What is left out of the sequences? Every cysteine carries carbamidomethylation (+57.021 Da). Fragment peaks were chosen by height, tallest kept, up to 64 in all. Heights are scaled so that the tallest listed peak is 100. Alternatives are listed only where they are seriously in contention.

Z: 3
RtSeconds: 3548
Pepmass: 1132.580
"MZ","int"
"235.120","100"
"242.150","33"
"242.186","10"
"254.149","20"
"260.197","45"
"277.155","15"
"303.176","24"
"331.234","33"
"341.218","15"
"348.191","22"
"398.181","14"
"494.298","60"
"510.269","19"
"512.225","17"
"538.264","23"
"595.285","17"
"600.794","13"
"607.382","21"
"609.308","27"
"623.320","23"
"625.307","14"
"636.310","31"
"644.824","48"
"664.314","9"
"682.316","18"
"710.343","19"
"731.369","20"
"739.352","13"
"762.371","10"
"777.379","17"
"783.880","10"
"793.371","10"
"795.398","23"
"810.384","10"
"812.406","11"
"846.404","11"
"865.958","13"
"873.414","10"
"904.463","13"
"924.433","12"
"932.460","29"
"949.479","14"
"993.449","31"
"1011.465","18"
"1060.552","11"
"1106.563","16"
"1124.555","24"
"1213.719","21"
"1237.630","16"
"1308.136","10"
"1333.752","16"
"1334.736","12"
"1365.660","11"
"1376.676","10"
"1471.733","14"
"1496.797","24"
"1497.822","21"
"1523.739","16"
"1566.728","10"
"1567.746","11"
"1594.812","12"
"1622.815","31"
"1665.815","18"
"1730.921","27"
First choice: LSAEHGSLHK[Carbamyl]NAMFVPHYNLNANSIIYALK (65%)
Fragment ions: 260.197 y_2+ +LK, 331.234 y_3+ +A, 494.298 y_4+ +Y, 607.382 y_5+ +I, 1333.752 y_12+, 1496.797 y_13+ +Y, 1730.921 y_15+ +PH, 865.958 y_15++, 538.264 b_5+, 595.285 b_6+ +G, 682.316 b_7+ +S, 795.398 b_8+ +L, 932.460 b_9+ +H, 609.308 b_11++ +K[Carbamyl]N, 644.824 b_12++ +A, 710.343 b_13++ +M, 783.880 b_14++ +F, 1665.815 b_15+ +V, 242.186 y_2-H2O+, 254.149 b_3-H2O+, 600.794 b_11-NH3++, 636.310 b_12-NH3++, 510.269 a_5+, 904.463 a_9+, 235.120 int. PH, 277.155 int. IY, 348.191 int. IYA, 398.181 int. PHY, 512.225 int. PHYN, 625.307 int. PHYNL, 739.352 int. PHYNLN

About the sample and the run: Enzyme: trypsin. Precursors were fragmented using HCD.